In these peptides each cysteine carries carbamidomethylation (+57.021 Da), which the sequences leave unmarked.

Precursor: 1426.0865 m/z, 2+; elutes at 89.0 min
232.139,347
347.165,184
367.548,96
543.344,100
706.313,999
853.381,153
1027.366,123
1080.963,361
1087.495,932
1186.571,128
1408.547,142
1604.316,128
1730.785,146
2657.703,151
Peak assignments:
y2: 232.139
y3: 347.165
y6: 706.313
y7: 853.381
y9: 1087.495
y14: 1730.785
Peptide: NSCTGGDWQDEEKEQPHFPFDDGR
Est. probability: 90%
Mods: only the fixed ones | Chemical formula: C120H167N35O45S | Calculated monoisotopic mass: 2850.1576 Da | Source protein: Galectin domain-containing protein (MEDL_66897, A0A8S3VNS3) | Protein positions: 102-125 | Protein's organism: Mytilus edulis | Order not shown by the fragments: N1-D10, E11-Q15, P16-H17, P19-D21, G23-R24

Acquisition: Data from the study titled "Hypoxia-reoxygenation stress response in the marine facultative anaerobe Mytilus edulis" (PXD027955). The biological source of the sample is Mytilus edulis. Sample details: material: digestive gland mitochondria; extract: phosphoprotein enrichment; treatment: hypoxia-reoxygenation (10 min anoxia, 15 min reoxygenation). The peptides come from proteins digested with trypsin. MS used: Q Exactive.